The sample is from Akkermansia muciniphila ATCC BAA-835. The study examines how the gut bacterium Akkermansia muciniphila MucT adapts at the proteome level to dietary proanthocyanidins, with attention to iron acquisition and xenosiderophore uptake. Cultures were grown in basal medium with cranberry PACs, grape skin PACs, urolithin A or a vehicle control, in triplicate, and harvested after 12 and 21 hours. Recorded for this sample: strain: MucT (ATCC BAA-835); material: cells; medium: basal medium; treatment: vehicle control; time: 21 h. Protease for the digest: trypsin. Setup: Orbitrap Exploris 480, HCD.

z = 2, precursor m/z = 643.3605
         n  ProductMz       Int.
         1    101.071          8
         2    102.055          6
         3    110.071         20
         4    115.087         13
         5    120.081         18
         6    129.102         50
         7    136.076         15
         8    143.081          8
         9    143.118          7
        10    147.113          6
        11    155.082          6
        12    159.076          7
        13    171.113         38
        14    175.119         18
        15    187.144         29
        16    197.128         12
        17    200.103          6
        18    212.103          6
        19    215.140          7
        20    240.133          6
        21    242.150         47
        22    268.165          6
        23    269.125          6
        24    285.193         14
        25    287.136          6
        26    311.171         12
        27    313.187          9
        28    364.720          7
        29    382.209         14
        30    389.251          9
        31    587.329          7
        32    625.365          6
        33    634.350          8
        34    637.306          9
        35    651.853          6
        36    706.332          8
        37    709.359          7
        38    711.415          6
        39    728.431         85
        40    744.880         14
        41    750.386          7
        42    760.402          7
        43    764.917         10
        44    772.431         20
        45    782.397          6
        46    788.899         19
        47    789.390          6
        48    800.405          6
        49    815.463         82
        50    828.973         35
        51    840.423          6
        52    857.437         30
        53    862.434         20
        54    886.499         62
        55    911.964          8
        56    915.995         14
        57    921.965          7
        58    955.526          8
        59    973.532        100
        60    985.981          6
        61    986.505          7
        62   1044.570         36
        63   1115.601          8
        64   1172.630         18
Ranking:
  LGAASASPLETLR [very high, 99%]
Modifications: none | Monoisotopic mass: 1284.7038 Da | Intensity explained: 60% | Bonds covered: 9 of 12 | Protein match: Two component transcriptional regulator, winged helix family (Amuc_1728, B2UMJ0) | Position in protein: 210-222 | Species: Akkermansia muciniphila | Neutral mass: 1284.706 Da | Residues the ladder does not order: P8-E10, T11-L12
Peak annotations: 175.119 y(1), 389.251 y(3), 728.431 y(6), 364.720 y(6)(2+), 815.463 y(7), 886.499 y(8), 973.532 y(9), 1044.570 y(10), 1115.601 y(11), 1172.630 y(12), 171.113 b(2), 242.150 b(3), 313.187 b(4), 955.526 y(9)-H2O, 382.209 b(5)-H2O, 143.118 a(2), 285.193 a(4), 634.350 precursor-H2O(2+), 115.087 internal AA-CO, 143.081 internal AA, 159.076 internal AS, 187.144 internal TL-CO, 197.128 internal TL-H2O, 200.103 internal GAA, 215.140 internal TL, 287.136 internal GAAS, 102.055 imm E